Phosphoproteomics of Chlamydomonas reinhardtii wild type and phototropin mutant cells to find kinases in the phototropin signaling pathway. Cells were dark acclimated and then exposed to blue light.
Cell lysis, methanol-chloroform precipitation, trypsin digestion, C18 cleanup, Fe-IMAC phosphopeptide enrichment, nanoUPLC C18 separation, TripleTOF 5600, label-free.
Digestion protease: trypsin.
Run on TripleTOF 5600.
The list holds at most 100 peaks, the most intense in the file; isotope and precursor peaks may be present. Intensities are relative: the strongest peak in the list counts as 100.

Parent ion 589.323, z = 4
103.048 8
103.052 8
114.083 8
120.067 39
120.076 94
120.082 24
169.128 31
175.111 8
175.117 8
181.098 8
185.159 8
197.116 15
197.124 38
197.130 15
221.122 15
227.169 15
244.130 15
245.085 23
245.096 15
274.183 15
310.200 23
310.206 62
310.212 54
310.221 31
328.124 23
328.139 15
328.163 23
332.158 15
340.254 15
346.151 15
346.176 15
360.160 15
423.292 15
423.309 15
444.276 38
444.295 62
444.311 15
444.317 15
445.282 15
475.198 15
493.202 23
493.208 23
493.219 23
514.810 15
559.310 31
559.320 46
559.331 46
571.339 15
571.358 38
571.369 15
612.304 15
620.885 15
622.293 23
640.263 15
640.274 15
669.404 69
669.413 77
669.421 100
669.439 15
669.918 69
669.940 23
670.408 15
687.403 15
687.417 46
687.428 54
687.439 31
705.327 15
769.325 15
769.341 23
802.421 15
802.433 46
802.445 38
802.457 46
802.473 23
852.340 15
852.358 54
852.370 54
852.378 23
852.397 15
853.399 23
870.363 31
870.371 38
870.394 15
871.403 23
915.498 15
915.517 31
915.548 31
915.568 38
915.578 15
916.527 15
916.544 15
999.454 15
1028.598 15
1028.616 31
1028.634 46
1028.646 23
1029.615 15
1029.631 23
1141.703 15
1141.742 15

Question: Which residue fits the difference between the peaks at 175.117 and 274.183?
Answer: The residue matching the gap of 99.066 is valine (V), residue mass 99.068.

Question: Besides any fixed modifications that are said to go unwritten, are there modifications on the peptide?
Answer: Yes, it has oxidation on M1.

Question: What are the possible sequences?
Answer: M(ox)PTFFETFPVLLLDKDGIVR [98%]

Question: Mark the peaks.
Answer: 120.082 (F immonium) | 175.117 (y1) | 181.098 (b2-CH4SO) | 245.096 (b2) | 274.183 (y2) | 310.212 (PVL internal) | 328.139 (b3-H2O) | 346.176 (PTF internal) | 444.295 (y4) | 475.198 (b4-H2O) | 493.208 (b4) | 514.810 (y9++) | 559.320 (y5) | 571.358 (y10++) | 620.885 (y11++) | 622.293 (PTFFE internal) | 640.274 (b5) | 669.404 (y6-H2O) | 669.413 (y12++) | 669.918 (y12++ 13C) | 687.417 (y6) | 705.327 (b6-CH4SO) | 769.325 (b6) | 802.445 (y7) | 852.358 (b7-H2O) | 870.371 (b7) | 915.517 (y8) | 1028.616 (y9) | 1029.615 (y9 13C) | 1141.703 (y10)

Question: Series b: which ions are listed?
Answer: b2, b4, b5, b6 and b7.